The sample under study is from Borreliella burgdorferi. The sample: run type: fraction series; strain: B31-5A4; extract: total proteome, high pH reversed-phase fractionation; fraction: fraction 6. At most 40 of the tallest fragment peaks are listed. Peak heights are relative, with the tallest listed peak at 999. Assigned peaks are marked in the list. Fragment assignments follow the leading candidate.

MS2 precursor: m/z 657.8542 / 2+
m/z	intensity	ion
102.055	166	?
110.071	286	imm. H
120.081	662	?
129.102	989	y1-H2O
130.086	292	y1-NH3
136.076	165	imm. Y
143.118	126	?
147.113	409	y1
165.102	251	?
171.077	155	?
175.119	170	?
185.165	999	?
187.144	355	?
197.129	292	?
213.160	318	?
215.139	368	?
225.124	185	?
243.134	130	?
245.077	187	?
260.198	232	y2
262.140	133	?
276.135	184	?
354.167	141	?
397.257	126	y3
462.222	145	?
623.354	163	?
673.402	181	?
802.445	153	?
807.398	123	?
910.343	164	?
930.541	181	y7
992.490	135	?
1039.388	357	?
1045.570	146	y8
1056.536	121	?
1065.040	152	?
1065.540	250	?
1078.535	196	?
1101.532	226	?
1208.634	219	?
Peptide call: [+42.0106]-LNN[+0.9840]YTIRHIK 0.80; [+42.0106]-LN[+0.9840]NYTIRHIK 0.05
The peaks do not settle the modification site.
Neutral mass: 1313.694 Da